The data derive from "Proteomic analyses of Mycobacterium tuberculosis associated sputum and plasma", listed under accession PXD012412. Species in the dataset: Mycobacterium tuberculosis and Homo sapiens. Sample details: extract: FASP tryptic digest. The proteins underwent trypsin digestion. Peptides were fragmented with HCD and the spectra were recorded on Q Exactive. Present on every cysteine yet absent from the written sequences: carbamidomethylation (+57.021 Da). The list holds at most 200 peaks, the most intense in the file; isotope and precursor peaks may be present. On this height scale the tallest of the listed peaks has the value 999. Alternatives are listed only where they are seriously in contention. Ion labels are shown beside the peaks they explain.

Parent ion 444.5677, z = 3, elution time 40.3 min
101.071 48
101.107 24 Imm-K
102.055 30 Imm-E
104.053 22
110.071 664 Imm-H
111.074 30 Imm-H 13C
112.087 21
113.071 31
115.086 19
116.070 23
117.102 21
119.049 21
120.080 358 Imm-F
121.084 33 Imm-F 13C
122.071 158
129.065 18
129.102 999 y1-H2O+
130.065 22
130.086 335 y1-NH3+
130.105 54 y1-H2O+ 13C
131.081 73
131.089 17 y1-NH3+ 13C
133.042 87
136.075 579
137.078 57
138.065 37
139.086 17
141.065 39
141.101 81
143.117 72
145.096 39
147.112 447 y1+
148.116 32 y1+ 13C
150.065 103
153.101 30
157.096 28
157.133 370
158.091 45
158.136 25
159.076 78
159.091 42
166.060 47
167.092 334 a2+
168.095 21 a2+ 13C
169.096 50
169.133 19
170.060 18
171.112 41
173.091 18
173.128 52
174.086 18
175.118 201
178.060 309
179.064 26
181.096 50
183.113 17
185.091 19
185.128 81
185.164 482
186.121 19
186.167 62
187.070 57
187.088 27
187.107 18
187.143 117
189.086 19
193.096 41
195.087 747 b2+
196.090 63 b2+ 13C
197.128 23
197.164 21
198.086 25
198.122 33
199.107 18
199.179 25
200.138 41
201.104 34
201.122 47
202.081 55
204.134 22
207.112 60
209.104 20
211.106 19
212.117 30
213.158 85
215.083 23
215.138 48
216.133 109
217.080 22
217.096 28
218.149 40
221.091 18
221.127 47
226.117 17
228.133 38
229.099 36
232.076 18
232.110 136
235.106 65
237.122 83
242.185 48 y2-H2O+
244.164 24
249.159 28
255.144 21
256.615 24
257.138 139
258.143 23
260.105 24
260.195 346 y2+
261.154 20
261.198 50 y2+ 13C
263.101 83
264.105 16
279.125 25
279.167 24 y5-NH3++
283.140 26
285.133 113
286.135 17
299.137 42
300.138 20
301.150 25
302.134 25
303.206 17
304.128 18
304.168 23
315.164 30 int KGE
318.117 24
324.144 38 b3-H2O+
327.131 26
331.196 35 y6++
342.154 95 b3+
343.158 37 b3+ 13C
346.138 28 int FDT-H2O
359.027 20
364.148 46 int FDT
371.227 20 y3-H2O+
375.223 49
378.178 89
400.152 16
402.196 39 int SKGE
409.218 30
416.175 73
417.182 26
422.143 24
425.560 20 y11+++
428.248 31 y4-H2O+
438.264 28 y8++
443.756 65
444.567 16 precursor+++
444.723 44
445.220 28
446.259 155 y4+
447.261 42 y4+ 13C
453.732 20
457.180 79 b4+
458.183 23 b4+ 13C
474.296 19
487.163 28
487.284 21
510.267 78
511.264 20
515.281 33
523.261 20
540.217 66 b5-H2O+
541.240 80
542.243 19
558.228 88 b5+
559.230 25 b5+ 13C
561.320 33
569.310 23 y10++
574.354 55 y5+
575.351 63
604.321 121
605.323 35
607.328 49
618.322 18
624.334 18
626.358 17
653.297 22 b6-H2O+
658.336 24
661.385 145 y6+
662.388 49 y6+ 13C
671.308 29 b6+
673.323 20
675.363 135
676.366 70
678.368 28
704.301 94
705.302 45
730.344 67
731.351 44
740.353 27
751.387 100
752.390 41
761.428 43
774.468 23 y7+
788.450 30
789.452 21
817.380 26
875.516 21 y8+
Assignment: GHFDTLSKGELK
Posterior probability: 0.99
PTMs: none
Elemental formula: C59H94N16O19
Theoretical neutral mass: 1330.6881 Da
Error: -5.1 ppm
Share of listed intensity explained: 42%
Source protein: Protein S100-A12 (S100A12, P80511)
Protein positions: 23-34
Taxon: Homo sapiens